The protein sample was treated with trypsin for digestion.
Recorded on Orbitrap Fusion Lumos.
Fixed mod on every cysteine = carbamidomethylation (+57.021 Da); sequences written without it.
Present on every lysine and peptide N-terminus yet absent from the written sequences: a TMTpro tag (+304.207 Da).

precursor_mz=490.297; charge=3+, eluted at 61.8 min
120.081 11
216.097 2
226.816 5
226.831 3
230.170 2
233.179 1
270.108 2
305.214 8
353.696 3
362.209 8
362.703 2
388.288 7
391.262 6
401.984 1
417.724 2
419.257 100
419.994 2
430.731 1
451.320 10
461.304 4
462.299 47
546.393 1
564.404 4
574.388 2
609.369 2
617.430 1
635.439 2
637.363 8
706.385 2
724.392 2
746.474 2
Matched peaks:
mz,ion
120.081,immonium F
305.214,tag ion
391.262,a1
419.257,b1
451.320,y1
462.299,a2
546.393,y2-H2O
564.404,y2
609.369,a3
617.430,y3-H2O
635.439,y3
637.363,b3
706.385,b4
746.474,y4-NH3
Ranked matches:
- NAFS(-18.01)QALK 0.90
Elemental formula: C55[13C]14H111N13[15N]4O17
Calculated mass: 1467.8695 Da
Explained intensity: 81%
Cleavages seen: 6 of 7
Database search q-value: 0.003
Neutral mass: 1467.869 Da
Residues the ladder does not order: A2-F3